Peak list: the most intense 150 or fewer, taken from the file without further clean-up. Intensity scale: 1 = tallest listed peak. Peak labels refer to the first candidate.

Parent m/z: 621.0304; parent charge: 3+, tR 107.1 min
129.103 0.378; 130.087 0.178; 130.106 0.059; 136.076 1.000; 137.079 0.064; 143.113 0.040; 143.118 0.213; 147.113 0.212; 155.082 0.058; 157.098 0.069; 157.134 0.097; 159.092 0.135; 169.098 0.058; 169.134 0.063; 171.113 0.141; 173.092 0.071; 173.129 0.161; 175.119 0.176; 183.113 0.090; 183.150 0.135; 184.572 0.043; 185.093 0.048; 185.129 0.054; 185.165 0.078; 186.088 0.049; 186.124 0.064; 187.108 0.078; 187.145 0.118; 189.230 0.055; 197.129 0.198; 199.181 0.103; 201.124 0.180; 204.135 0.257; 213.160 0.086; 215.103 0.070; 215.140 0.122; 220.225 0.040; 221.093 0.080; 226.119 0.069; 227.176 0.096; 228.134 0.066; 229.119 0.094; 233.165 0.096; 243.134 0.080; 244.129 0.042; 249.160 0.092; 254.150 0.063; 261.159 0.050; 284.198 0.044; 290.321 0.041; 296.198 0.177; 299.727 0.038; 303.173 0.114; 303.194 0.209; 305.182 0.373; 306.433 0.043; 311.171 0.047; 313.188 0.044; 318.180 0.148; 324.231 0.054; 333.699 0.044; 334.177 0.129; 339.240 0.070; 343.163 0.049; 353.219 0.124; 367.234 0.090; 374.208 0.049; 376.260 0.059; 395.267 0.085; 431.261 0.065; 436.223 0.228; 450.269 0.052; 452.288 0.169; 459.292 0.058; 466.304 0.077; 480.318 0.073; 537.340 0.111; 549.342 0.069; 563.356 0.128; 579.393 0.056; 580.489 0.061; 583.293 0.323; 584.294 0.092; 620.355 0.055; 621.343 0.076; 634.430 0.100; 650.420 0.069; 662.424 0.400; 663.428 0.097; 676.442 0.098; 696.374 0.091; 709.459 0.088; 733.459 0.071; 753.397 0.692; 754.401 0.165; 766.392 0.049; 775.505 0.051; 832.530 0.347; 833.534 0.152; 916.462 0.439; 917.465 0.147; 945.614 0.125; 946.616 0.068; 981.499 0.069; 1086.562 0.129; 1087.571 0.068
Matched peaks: 129.103 y1-H2O | 130.087 y1-NH3 | 130.106 y1-H2O M+1 | 136.076 imm. Y | 137.079 imm. Y M+1 | 143.118 int(LG-CO) | 147.113 y1 | 155.082 int(GP) | 157.098 int(VG) | 169.134 a2 | 171.113 int(LG) | 186.124 y2-H2O | 187.108 y2-NH3 | 197.129 b2 | 199.181 int(IL-CO) | 204.135 y2 | 221.093 int(YG) | 227.176 int(IL) | 233.165 int(LF-CO) | 254.150 int(VGP) | 261.159 int(LF) | 284.198 int(ILG) | 296.198 b3 | 305.182 y3 | 318.180 int(GLF) | 324.231 int(PIL) | 334.177 int(GLY) | 353.219 int(PVVG) | 367.234 int(VGPI) | 395.267 b4 | 436.223 y4 | 450.269 int(PVVGP) | 452.288 b5 | 549.342 b6 | 563.356 int(PVVGPI) | 583.293 y5 | 584.294 y5 M+1 | 634.430 a7 | 662.424 b7 | 663.428 b7 M+1 | 696.374 y6 | 753.397 y7 | 754.401 y7 M+1 | 775.505 b8 | 832.530 b9 | 833.534 b9 M+1 | 916.462 y8 | 917.465 y8 M+1 | 945.614 b10 | 946.616 b10 M+1 | 1086.562 y10 | 1087.571 y10 M+1
Match: VPVVGPILGLYGLFMTGK
Probability: 99%
Mods: none; Formula: C90H145N19O21S; Monoisotopic mass: 1860.0583 Da; Mass error: +5.9 ppm; Explained intensity: 68%; Bonds covered: 16 of 17; Measured neutral mass: 1860.069 Da; Order not shown by the fragments: V1-P2

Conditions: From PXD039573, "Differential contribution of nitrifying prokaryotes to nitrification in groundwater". Experimental condition: material: groundwater filter biomass (0.2 µm); setting: karstic carbonate rock aquifer groundwater; extract: phenol-chloroform protein extract, in-gel tryptic digest. Proteolysis: trypsin. Which instrument and fragmentation? Q Exactive HF and HCD.